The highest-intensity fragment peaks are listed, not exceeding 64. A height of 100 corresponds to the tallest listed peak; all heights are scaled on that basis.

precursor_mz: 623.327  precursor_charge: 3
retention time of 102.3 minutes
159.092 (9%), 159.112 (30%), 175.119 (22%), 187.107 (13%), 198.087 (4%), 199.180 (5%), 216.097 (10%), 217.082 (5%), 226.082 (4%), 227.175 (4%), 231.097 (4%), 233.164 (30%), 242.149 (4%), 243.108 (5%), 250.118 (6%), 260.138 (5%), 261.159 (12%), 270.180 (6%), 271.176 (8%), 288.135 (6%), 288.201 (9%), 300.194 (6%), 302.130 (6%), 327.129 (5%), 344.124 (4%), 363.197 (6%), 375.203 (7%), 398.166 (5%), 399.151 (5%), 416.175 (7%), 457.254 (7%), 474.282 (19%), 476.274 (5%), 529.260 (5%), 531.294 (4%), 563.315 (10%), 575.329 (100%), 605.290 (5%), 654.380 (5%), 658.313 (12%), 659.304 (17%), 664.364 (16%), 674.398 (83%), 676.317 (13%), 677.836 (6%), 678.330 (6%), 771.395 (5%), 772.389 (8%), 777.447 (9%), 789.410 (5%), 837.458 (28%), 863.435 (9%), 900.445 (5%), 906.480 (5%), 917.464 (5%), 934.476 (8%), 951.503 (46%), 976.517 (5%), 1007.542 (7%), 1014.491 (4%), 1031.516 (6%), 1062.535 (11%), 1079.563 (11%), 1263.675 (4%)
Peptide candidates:
  FLNTEALQNYVTWLR (firm)
Chemical formula: C87H130N22O24
Backbone bonds with an ion: 11 of 14
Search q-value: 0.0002
From protein: Myb-binding protein 1A (Mybbp1a, O35821)
Residues: 395-409
Observed mass: 1866.959 Da
Stretches of unproven order: F1-L2, T4-E5, A6-L7
Matched peaks:
175.12: y1
288.20: y2
474.28: y3
575.33: y4
674.40: y5
837.46: y6
951.50: y7
1079.56: y8
1263.68: y10
261.16: b2
375.20: b3
605.29: b5
789.41: b7
917.46: b8
1031.52: b9
271.18: y2-NH3
457.25: y3-NH3
934.48: y7-NH3
1062.54: y8-NH3
658.31: b6-H2O
659.30: b6-NH3
771.40: b7-H2O
772.39: b7-NH3
900.45: b8-NH3
1014.49: b9-NH3
233.16: a2
198.09: NT-H2O internal
216.10: NT internal
231.10: TE internal
242.15: LQ internal
243.11: QN internal
260.14: TW-CO internal
288.14: TW internal
416.18: NTEA internal
159.09: imm(W)

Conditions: Sample organism: Rattus norvegicus. For digestion, trypsin was used. Instrument and fragmentation method: Q Exactive, HCD.